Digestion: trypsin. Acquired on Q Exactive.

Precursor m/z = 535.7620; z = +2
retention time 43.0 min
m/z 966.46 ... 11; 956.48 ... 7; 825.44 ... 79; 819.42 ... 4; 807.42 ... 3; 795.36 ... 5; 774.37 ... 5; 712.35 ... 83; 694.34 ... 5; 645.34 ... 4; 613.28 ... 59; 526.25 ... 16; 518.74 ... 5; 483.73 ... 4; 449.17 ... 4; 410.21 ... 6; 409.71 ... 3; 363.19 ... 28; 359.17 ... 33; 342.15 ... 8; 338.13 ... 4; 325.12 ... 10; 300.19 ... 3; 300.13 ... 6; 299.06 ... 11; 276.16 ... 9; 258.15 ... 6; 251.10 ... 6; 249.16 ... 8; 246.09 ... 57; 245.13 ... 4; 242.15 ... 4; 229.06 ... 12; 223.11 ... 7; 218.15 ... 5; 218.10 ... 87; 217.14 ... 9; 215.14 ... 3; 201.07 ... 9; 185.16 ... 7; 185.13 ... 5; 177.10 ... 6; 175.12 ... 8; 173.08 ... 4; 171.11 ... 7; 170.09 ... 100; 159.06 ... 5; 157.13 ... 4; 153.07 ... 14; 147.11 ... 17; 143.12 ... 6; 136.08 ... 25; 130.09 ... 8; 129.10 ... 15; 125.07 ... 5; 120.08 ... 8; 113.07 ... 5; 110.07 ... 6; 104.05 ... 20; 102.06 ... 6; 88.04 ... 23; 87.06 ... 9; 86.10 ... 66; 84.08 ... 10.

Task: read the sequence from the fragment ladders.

Precursor neutral mass is 1069.509 Da (m/z 535.7620, charge state 2+).

y series, reading in from the C-terminus, initial value water plus a proton (19.018):
y1 147.11: +128.09 = K
y2 276.16: +129.05 = E
y3 363.19: +87.03 = S
y4 526.25: +163.06 = Y
y5 613.28: +87.03 = S
y6 712.35: +99.07 = V
y7 825.44: +113.09 = L/I
y8 956.48: +131.04 = M
From: last y ion; to: whole peptide (MH+); difference: 114.04 = N

b series (read from the N-terminus; start 1.007, a proton):
b2 246.09: +245.08 = a gap that fits M + N (order open)
b3 359.17: +113.08 = L/I

Peptide matched to the spectrum: NMLVSYSEK, computed mass 1069.511 Da. The ladders do not distinguish L from I.

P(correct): 0.99
Peak identities:
ion	m/z
K-NH3 immonium	84.08
L/I immonium	86.10
a1	87.06
E immonium	102.06
M immonium	104.05
y1-H2O	129.10
y1-NH3	130.09
Y immonium	136.08
y1	147.11
internal-ML-CO	217.14
a2	218.10
internal-SY-CO	223.11
b2-NH3	229.06
internal-ML	245.13
b2	246.09
internal-SY	251.10
y2-H2O	258.15
y2	276.16
internal-LVS	300.19
b3-NH3	342.15
b3	359.17
y3	363.19
y4	526.25
y5	613.28
y6-H2O	694.34
y6	712.35
y7-H2O	807.42
y7	825.44
y8	956.48